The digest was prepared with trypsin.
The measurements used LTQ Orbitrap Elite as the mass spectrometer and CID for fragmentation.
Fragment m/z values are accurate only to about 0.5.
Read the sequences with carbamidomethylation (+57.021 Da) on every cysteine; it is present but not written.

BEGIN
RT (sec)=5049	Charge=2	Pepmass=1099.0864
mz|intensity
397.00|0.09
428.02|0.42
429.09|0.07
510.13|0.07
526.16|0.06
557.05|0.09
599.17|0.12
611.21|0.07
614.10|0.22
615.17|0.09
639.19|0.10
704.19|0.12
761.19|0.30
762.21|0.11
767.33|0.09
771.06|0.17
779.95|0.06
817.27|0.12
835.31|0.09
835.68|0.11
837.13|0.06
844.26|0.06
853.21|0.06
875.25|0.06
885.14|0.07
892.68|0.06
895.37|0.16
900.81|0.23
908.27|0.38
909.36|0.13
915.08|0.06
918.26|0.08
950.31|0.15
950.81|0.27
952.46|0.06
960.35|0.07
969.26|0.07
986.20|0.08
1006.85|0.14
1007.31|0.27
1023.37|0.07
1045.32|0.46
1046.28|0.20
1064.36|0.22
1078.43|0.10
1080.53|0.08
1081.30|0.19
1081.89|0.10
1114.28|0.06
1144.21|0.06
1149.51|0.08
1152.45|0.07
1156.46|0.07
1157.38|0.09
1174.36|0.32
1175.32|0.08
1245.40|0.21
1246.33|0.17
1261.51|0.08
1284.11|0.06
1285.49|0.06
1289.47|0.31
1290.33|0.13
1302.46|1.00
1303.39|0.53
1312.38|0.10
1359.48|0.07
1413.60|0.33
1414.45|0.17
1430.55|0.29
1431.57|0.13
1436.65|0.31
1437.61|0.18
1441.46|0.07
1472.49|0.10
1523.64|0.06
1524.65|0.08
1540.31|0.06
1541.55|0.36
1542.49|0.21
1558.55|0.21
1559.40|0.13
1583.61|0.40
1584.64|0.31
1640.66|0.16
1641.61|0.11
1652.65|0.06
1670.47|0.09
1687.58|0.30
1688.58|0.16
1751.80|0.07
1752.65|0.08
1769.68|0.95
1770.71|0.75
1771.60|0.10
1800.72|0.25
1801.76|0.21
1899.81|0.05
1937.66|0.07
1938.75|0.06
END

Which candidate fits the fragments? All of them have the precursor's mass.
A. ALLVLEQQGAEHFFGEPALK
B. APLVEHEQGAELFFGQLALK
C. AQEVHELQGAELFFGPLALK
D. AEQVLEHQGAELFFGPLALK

Option A: ALLVLEQQGAEHFFGEPALK. Ion types: b and y; matched: 35 for A, 6 for B, 7 for C and 6 for D.

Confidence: very strong
Assignments:
428.02,y4
557.05,y5 +E
614.10,y6 +G
761.19,y7 +F
908.27,y8 +F
1045.32,y9 +H
1174.36,y10 +E
1245.40,y11 +A
1302.46,y12 +G
1430.55,y13 +Q
1558.55,y14 +Q
779.95,y14++
1687.58,y15 +E
844.26,y15++
1800.72,y16 +L
900.81,y16++
1899.81,y17 +V
950.81,y17++
1007.31,y18++ +L
397.00,b4
510.13,b5 +L
639.19,b6 +E
767.33,b7 +Q
895.37,b8 +Q
952.46,b9 +G
1023.37,b10 +A
1152.45,b11 +E
1289.47,b12 +H
1436.65,b13 +F
1583.61,b14 +F
1640.66,b15 +G
1769.68,b16 +E
1937.66,b18 +PA
969.26,b18++
1156.46,y10-H2O
1157.38,y10-NH3
1285.49,y12-NH3
1541.55,y14-NH3
835.31,y15-H2O++
1751.80,b16-H2O
1752.65,b16-NH3
611.21,a6
1261.51,a12
429.09,y4 iso1
615.17,y6 iso1
762.21,y7 iso1
909.36,y8 iso1
1046.28,y9 iso1
1175.32,y10 iso1
1246.33,y11 iso1
1290.33,b12 iso1
1303.39,y12 iso1
1431.57,y13 iso1
1437.61,b13 iso1
1542.49,y14-NH3 iso1
1559.40,y14 iso1
1584.64,b14 iso1
1641.61,b15 iso1
1688.58,y15 iso1
1770.71,b16 iso1
1801.76,y16 iso1
1938.75,b18 iso1